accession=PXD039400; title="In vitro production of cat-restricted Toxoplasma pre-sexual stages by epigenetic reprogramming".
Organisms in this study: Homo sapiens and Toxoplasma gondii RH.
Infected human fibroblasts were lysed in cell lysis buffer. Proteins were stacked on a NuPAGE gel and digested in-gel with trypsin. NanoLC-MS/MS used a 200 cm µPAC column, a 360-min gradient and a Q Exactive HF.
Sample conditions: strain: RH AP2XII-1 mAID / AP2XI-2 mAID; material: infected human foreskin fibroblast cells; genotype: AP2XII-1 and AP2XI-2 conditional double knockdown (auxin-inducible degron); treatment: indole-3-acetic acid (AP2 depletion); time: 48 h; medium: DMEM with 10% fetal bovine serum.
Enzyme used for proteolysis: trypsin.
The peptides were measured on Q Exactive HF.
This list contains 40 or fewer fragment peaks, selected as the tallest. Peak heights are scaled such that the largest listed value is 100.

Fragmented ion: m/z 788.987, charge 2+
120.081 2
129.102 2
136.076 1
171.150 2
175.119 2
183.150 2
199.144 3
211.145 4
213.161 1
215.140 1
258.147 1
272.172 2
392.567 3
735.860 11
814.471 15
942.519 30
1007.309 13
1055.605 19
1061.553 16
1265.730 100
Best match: VVIPLLQMLNALPR (near certain, 99%)
Mods: none; Formula: C73H129N19O17S; Intensity explained: 72%; Bond coverage: 6 of 13; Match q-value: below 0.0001; Source protein: Dymeclin (BN1205_072400, B9QAS4); Observed mass: 1575.959 Da; Order not shown by the fragments: P4-L5, Q7-L12
Peak annotations: y1+ (175.119) | y2+ (272.172) | y8+ (942.519) | y9+ (1055.605) | y11+ (1265.730) | b2+ (199.144) | a2+ (171.150) | int IP-CO (183.150) | int IP (211.145) | int VI (213.161)